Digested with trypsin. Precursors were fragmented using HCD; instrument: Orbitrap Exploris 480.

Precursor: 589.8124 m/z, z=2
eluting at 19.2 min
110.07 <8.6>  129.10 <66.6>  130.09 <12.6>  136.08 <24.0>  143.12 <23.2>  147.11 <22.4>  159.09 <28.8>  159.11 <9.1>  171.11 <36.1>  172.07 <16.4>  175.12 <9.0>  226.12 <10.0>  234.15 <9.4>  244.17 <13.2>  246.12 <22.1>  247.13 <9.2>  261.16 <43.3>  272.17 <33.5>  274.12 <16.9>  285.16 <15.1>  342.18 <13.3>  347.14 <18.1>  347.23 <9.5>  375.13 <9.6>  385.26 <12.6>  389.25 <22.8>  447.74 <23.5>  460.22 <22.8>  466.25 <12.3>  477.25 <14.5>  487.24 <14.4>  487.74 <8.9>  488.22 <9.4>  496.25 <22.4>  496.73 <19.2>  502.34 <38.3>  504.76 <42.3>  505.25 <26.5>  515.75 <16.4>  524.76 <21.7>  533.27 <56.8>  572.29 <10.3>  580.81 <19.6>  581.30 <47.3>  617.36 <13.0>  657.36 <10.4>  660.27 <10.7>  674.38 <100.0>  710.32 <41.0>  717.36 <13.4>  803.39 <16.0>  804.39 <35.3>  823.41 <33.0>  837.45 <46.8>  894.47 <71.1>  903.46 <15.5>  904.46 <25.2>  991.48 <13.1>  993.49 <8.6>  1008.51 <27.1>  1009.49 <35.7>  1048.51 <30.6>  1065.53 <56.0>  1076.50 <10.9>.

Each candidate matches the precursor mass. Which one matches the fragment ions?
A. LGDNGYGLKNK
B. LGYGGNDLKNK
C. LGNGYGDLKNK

Which one? C, LGNGYGDLKNK.

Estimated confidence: 99%
Ions assigned: y1-H2O (129.10); y1-NH3 (130.09); Imm-Y (136.08); a2 (143.12); y1 (147.11); b2 (171.11); int. GN (172.07); y2 (261.16); b3 (285.16); b4 (342.18); y3 (389.25); y8^2 (447.74); b5-NH3 (488.22); y9-NH3^2 (496.25); y4 (502.34); y9^2 (504.76); y10-NH3^2 (524.76); y10^2 (533.27); precursor-H2O^2 (580.81); precursor-NH3^2 (581.30); y5 (617.36); y6-NH3 (657.36); b7-NH3 (660.27); y6 (674.38); y7 (837.45); y8 (894.47); y9-NH3 (991.48); y9 (1008.51); y10-NH3 (1048.51); y10 (1065.53)